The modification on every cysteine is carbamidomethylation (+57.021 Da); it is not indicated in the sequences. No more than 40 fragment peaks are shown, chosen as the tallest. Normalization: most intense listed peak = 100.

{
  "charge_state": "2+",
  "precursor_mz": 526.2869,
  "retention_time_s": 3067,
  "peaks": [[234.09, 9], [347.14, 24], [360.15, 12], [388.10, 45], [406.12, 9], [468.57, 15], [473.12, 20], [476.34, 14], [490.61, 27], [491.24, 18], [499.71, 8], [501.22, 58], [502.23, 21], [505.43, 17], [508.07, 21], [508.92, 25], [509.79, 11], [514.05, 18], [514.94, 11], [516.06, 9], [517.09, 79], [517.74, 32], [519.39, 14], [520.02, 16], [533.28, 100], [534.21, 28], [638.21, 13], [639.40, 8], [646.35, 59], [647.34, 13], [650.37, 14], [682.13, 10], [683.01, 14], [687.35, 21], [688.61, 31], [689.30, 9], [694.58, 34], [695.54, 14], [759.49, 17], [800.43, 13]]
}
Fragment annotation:
234.09 y2
347.14 y3
476.34 y4
533.28 y5
646.35 y6
759.49 y7
406.12 b3
519.39 b4
388.10 b3-H2O
501.22 b4-H2O
687.35 b6-H2O
800.43 b7-H2O
517.09 precursor-H2O 2+
502.23 b4-H2O M+1
534.21 y5 M+1
647.34 y6 M+1
Leading candidate: EYILGELSK (firm)
PTMs: none
Chemical formula: C48H78N10O16
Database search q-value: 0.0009
Measured neutral mass: 1050.559 Da
Order taken from the database: E1-Y2, S8-K9

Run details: Proteins were cut into peptides with trypsin. Fragmentation method: CID. Low-resolution MS/MS; allow 0.5 m/z on fragment masses.